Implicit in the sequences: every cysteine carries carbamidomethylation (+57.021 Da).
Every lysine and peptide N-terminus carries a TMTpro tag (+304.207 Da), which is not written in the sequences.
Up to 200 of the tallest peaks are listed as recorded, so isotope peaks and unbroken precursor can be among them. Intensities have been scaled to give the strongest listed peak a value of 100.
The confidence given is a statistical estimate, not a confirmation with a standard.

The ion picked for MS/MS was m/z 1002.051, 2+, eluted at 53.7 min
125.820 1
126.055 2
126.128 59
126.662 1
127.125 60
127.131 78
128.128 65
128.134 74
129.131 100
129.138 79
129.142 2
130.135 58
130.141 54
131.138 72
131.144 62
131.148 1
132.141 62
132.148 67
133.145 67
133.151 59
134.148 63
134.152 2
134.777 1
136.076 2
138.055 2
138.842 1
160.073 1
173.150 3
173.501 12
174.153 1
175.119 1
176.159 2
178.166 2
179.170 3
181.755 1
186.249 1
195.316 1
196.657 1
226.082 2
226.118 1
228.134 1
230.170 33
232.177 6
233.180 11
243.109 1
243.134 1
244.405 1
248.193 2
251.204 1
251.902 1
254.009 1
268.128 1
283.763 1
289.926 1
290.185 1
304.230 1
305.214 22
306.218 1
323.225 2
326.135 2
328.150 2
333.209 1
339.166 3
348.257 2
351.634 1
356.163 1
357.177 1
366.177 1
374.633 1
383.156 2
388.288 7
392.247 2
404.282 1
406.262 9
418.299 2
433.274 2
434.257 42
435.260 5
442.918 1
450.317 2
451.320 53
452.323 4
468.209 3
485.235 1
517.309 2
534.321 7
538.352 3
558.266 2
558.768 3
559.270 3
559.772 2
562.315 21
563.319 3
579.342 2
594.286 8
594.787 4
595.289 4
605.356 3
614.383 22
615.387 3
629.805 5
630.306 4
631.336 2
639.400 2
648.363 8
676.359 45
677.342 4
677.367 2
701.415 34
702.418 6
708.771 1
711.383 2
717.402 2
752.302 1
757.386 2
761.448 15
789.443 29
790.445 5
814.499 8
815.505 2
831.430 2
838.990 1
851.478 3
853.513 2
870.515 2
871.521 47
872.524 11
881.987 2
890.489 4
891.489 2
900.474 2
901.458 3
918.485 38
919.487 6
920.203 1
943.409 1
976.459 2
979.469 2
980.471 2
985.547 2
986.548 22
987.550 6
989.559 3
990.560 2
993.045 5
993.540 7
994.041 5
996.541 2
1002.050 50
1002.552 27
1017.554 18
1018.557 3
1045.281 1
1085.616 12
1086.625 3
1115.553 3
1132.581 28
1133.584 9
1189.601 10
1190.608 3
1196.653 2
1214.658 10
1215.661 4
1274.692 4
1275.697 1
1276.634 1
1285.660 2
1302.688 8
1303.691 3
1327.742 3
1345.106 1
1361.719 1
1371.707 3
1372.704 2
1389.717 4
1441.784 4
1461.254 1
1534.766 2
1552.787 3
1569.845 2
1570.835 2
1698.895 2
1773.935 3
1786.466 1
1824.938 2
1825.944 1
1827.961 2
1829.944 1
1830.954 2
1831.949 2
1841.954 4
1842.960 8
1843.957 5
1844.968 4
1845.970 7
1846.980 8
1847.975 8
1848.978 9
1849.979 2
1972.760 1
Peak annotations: 126.13 = reporter; 127.13 = reporter; 127.13 = reporter; 128.13 = reporter; 128.13 = reporter; 129.13 = reporter; 129.14 = reporter; 129.14 = reporter; 130.14 = reporter; 130.14 = reporter; 131.14 = reporter; 131.14 = reporter; 131.15 = reporter; 132.14 = reporter; 132.15 = reporter; 133.15 = reporter; 133.15 = reporter; 134.15 = reporter; 134.15 = reporter; 136.08 = Y immonium; 228.13 = int. NI; 243.11 = int. QN; 243.13 = int. IE; 305.21 = cleaved tag; 306.22 = cleaved tag 13C; 339.17 = int. NIE-H2O; 357.18 = int. NIE; 406.26 = a_1; 434.26 = b_1; 435.26 = b_1 13C; 451.32 = y_1; 452.32 = y_1 13C; 485.24 = int. QNIE; 534.32 = a_2; 562.32 = b_2; 563.32 = b_2 13C; 614.38 = y_2; 615.39 = y_2 13C; 648.36 = a_3; 676.36 = b_3; 677.37 = b_3 13C; 701.42 = y_3; 702.42 = y_3 13C; 761.45 = a_4; 789.44 = b_4; 790.45 = b_4 13C; 814.50 = y_4; 815.51 = y_4 13C; 853.51 = y_5-H2O; 871.52 = y_5; 872.52 = y_5 13C; 890.49 = a_5; 891.49 = a_5 13C; 900.47 = b_5-H2O; 901.46 = b_5-NH3; 918.49 = b_5; 919.49 = b_5 13C; 986.55 = y_6; 987.55 = y_6 13C; 989.56 = a_6; 990.56 = a_6 13C; 993.05 = precursor-H2O²⁺; 993.54 = precursor-H2O²⁺ 13C; 994.04 = precursor-H2O²⁺ 13C2; 1002.05 = precursor²⁺; 1002.55 = precursor²⁺ 13C; 1017.55 = b_6; 1018.56 = b_6 13C; 1085.62 = y_7; 1086.63 = y_7 13C; 1115.55 = b_7-NH3; 1132.58 = b_7; 1133.58 = b_7 13C; 1189.60 = b_8; 1190.61 = b_8 13C; 1196.65 = y_8-H2O; 1214.66 = y_8; 1215.66 = y_8 13C; 1274.69 = a_9; 1275.70 = a_9 13C; 1285.66 = b_9-NH3; 1302.69 = b_9; 1303.69 = b_9 13C; 1327.74 = y_9; 1361.72 = a_10; 1371.71 = b_10-H2O; 1372.70 = b_10-H2O 13C; 1389.72 = b_10; 1441.78 = y_10; 1534.77 = b_11-H2O; 1552.79 = b_11; 1569.85 = y_11; 1570.84 = y_11 13C
Sequence: EQNIEVDGLSYK, probability 0.99
Mods: only the fixed ones
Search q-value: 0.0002
Protein: Netrin receptor DCC (Dcc, Q63155)
Protein positions: 573-584
Observed mass: 2002.087 Da
Order taken from the database: none

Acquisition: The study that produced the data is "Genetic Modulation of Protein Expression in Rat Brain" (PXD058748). The sample derives from Rattus norvegicus. Recorded for this sample: material: whole brain. Enzyme: trypsin. Note that the data were acquired on Orbitrap Fusion with HCD fragmentation.